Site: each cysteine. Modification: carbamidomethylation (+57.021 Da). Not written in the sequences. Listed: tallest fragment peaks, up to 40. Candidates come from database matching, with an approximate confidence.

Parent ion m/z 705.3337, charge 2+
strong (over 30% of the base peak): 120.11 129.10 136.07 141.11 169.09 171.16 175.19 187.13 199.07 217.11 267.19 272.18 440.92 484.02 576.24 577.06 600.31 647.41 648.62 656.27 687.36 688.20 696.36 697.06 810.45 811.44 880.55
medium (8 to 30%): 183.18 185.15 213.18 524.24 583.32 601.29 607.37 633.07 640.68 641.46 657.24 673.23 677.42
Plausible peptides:
1. KY(ph)DIIS(ph)KGAVR [70%]
2. LGPSEVWRT(ph)ER [10%]
Observed mass: 1408.653 Da
Peak identities under the best match: 175.19 -> y1; 440.92 -> b6++; 524.24 -> b8-H2O++; 583.32 -> b4-NH3; 600.31 -> b4; 656.27 -> prec-H3PO4++; 696.36 -> prec-H2O++; 810.45 -> y7; 811.44 -> y7 iso1

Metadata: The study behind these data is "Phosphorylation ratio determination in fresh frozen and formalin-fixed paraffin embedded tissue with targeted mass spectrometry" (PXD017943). Sample source (organism): Homo sapiens. The sample: material: fresh frozen brain tissue; clinical group: normal brain. Note that the instrument was Orbitrap Fusion Lumos. The fragment scans are low resolution (about ±0.5 m/z).